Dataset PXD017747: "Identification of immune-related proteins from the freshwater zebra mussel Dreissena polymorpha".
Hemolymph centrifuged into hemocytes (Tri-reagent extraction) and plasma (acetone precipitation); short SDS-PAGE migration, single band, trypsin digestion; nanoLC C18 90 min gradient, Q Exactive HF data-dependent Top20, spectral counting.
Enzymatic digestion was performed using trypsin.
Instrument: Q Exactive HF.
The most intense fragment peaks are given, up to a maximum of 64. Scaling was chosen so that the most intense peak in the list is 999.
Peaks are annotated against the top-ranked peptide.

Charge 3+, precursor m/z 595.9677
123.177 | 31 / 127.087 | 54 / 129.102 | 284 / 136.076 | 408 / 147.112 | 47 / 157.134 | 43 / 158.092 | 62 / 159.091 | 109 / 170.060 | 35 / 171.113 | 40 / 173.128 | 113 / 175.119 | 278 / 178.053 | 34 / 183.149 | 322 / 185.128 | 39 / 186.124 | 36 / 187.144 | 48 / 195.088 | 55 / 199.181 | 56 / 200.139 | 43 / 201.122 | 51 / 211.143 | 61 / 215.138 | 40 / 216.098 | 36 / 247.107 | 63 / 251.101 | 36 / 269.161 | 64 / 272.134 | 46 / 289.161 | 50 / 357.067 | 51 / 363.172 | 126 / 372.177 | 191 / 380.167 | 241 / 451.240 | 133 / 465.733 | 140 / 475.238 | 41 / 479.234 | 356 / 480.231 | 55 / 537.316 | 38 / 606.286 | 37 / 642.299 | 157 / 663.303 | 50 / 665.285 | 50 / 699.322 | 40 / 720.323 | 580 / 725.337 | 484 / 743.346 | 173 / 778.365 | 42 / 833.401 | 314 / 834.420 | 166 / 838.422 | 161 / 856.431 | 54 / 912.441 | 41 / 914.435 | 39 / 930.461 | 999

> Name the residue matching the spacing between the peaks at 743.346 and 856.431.
The difference is 113.085, which corresponds to leucine or isoleucine (L/I), residue mass 113.084.

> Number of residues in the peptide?
A total of 16 residues.

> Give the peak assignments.
* 175.119 = y1
* 289.161 = y2
* 475.238 = y3
* 606.286 = y4
* 663.303 = y5
* 720.323 = y6
* 833.401 = y7
* 930.461 = y8
* 465.733 = y8++
* 195.088 = b2
* 380.167 = b4
* 479.234 = b5
* 642.299 = b6
* 743.346 = b7
* 372.177 = b7++
* 856.431 = b8
* 158.092 = y1-NH3
* 272.134 = y2-NH3
* 725.337 = b7-H2O
* 363.172 = b7-H2O++
* 838.422 = b8-H2O
* 451.240 = a5
* 171.113 = internal-LG
* 183.149 = internal-IP-CO
* 187.144 = internal-TI-CO
* 211.143 = internal-IP
* 215.138 = internal-TI
* 136.076 = Imm-Y
* 159.091 = Imm-W

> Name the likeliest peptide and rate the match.
HGGQVYTIPLGGMWNR
P(correct): 99%
Also possible: none

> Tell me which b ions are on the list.
b2, b4, b5, b6, b7 and b8.